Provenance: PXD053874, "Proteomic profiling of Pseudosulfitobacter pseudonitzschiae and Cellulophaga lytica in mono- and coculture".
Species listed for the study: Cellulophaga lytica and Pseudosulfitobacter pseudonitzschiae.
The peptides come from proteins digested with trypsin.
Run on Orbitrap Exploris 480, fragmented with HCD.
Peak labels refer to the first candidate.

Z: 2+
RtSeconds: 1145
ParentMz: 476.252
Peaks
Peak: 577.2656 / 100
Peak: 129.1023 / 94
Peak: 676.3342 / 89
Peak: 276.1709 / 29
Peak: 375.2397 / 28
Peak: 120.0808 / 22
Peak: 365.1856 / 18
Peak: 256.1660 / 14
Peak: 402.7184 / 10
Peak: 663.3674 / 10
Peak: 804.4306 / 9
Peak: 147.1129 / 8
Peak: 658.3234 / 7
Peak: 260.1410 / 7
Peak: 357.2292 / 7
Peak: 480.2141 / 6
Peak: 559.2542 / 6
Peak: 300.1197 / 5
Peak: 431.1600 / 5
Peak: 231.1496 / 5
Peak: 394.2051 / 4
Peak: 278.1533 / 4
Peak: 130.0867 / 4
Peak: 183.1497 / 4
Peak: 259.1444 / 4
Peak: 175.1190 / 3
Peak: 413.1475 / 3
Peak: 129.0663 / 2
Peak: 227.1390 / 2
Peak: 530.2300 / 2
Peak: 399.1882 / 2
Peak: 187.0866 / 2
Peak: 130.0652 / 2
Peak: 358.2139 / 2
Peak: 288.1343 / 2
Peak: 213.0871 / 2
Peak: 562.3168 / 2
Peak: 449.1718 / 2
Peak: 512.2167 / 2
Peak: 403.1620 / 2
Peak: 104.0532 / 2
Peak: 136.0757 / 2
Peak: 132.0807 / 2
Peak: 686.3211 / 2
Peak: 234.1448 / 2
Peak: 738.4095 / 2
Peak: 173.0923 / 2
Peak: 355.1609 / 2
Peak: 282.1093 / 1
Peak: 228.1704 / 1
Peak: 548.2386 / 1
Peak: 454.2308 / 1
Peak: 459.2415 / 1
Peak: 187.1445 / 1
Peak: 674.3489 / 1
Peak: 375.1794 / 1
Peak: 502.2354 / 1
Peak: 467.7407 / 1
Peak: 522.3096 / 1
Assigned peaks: 577.27 (y5), 129.10 (y1-H2O), 676.33 (y6), 276.17 (b2), 375.24 (b3), 120.08 (imm. F), 365.19 (y3), 402.72 (y7++), 804.43 (y7), 147.11 (y1), 658.32 (y6-H2O), 260.14 (y2-H2O), 357.23 (b3-H2O), 480.21 (y4), 559.25 (y5-H2O), 300.12 (PDS internal), 431.16 (PDSM internal), 394.21 (y7-NH3++), 278.15 (y2), 130.09 (y1-NH3), 259.14 (b2-NH3), 399.19 (VPDS internal), 358.21 (b3-NH3), 213.09 (PD internal), 104.05 (imm. M), 282.11 (PDS-H2O internal), 228.17 (KV internal), 674.35 (b6), 467.74 (precursor-NH3++)
First choice: FKVPDSMK
Est. probability: 0.99
Monoisotopic mass: 950.4895 Da
Share of listed intensity explained: 86%
Bonds covered: 7 of 7
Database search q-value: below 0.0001
Source protein: Uroporphyrinogen III synthase HEM4 (Celly_0988, F0RE55)
Position in protein: 82-89
Neutral mass: 950.489 Da
Order not fixed by the main ion series: none